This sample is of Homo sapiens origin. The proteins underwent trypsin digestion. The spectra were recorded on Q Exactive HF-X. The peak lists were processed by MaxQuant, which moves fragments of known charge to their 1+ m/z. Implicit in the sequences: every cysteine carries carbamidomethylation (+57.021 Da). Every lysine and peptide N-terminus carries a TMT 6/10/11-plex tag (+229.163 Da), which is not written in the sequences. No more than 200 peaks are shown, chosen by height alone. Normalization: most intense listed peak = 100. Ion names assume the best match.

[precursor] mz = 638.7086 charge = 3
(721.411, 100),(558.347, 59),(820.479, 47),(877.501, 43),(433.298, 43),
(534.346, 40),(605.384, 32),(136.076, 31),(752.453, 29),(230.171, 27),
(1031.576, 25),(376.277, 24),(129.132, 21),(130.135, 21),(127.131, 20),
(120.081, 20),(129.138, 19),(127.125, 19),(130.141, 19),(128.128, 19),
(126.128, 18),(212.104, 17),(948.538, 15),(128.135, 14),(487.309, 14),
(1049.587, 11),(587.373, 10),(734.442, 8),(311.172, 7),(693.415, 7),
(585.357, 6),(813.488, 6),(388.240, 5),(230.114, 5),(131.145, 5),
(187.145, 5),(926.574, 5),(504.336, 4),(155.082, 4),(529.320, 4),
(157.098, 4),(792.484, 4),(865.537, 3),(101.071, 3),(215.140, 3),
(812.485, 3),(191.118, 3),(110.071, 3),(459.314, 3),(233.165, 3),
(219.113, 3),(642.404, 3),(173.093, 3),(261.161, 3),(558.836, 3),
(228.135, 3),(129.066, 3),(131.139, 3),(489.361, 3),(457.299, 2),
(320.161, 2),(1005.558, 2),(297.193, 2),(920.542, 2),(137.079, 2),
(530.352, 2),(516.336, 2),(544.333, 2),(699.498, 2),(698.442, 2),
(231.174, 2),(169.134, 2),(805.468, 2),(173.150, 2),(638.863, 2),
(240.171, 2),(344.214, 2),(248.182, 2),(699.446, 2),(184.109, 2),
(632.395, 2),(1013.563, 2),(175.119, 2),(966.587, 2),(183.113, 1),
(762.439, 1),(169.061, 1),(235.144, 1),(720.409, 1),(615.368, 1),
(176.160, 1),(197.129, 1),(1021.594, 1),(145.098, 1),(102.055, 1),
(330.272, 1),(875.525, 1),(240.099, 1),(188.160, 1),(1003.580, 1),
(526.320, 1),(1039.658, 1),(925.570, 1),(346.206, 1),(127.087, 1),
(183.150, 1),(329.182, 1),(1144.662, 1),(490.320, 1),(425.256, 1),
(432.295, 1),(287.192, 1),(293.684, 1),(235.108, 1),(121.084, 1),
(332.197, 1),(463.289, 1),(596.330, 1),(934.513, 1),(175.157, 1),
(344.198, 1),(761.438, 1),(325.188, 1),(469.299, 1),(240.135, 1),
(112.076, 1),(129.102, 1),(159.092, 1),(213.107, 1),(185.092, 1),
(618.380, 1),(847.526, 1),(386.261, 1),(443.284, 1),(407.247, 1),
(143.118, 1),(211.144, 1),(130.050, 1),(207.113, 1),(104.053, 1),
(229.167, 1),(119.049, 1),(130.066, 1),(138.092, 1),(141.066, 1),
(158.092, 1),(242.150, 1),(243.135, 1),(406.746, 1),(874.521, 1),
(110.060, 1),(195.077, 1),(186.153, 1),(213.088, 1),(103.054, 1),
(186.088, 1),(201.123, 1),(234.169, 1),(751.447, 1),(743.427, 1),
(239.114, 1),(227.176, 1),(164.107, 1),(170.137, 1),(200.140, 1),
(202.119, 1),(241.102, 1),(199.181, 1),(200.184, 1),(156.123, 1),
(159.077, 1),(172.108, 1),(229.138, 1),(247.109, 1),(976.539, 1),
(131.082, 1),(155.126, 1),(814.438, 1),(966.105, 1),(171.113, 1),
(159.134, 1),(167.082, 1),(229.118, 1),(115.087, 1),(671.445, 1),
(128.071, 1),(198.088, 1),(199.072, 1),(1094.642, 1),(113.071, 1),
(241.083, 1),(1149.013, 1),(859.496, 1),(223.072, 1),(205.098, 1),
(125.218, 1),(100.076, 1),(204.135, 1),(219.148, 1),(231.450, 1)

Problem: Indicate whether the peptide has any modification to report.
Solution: No modifications to list.

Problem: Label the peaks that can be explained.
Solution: y1+ (376.277); y2+ (433.298); y3+ (534.346); y4+ (605.384); y5+ (752.453); y6+ (865.537); y7+ (966.587); y9+ (1094.642); b1+ (287.192); b2+ (388.240); b3+ (487.309); b4+ (558.347); b5+ (721.411); b6+ (820.479); b7+ (877.501); b8+ (948.538); b9+ (1049.587); y3-H2O+ (516.336); y4-H2O+ (587.373); y5-H2O+ (734.442); y6-H2O+ (847.526); y14-H2O++ (805.468); b3-H2O+ (469.299); b7-H2O+ (859.496); b9-H2O+ (1031.576); b10-H2O+ (1144.662); a3+ (459.314); a4+ (530.352); a5+ (693.415); a6+ (792.484); a8+ (920.542); a9+ (1021.594); GA-CO internal (101.071); GA internal (129.066); VG-CO internal (129.102); TG-CO internal (131.082); TG-H2O internal (141.066); VA-CO internal (143.118); AT-CO internal (145.098); AT-H2O internal (155.082); VG internal (157.098); TG internal (159.077); VA internal (171.113); AT internal (173.093); TV-H2O internal (183.113); TL-CO internal (187.145); FA-CO internal (191.118); TL-H2O internal (197.129); TV internal (201.123); AY-CO internal (207.113); GAT-H2O internal (212.104); TL internal (215.140); FA internal (219.113); VGA internal (228.135); GAT internal (230.114); LF-CO internal (233.165); AY internal (235.108); LF internal (261.161); YVG internal (320.161); VGAT internal (329.182); LFA internal (332.197); immonium F (120.081); immonium Y (136.076); cleaved tag (230.171); reporter ion (126.128); reporter ion (127.125); reporter ion (127.131); reporter ion (128.128); reporter ion (128.135); reporter ion (129.132); reporter ion (129.138); reporter ion (130.135); reporter ion (130.141); reporter ion (131.139); reporter ion (131.145); immonium F isotope (121.084); immonium Y isotope (137.079); GAT-H2O internal isotope (213.107); VGA internal isotope (229.138); cleaved tag isotope (231.174); LF-CO internal isotope (234.169)

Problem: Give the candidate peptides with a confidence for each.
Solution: GTVAYVGATLFATGK
ID confidence: confident

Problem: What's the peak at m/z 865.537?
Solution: The ion at m/z 865.537 is y6+, corresponding to the last 6 residues (LFATGK), charge 1+.

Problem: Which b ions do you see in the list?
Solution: b1, b2, b3, b4, b5, b6, b7, b8 and b9.

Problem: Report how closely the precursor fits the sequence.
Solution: The error is +0.6 ppm, given a calculated m/z of 638.7082.

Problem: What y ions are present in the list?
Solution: y1, y2, y3, y4, y5, y6, y7 and y9.